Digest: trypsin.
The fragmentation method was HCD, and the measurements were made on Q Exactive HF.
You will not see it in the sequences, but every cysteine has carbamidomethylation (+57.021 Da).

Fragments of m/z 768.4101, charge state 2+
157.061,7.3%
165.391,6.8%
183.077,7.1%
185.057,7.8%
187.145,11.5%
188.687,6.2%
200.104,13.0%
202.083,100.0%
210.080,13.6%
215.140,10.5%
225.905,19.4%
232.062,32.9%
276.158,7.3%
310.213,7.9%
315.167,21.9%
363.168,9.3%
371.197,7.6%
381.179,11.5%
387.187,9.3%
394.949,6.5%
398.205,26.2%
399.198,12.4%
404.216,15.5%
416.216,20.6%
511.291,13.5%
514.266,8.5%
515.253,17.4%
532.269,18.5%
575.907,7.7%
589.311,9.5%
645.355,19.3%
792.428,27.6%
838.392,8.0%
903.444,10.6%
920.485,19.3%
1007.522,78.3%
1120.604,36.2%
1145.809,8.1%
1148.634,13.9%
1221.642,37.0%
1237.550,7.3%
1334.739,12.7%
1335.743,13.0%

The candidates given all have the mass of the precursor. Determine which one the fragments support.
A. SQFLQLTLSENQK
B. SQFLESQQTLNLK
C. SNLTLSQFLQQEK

SNLTLSQFLQQEK, choice C. Number of matched b and y ions: 1 for A, 1 for B and 13 for C.

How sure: high
Annotated peaks: 202.08 is b2, 1007.52 is y8, 1221.64 is y10, 1120.60 is y9, 792.43 is y6, 398.21 is b4-H2O, 315.17 is b3, 416.22 is b4, 920.49 is y7, 645.36 is y5, 532.27 is y4, 515.25 is y4-NH3, 404.22 is y3, 511.29 is b5-H2O, 1335.74 is y11 M+1, 1334.74 is y11, 187.15 is internal LT-CO, 215.14 is internal LT, 363.17 is internal SQF, 387.19 is y3-NH3, 514.27 is y4-H2O, 185.06 is b2-NH3, 276.16 is y2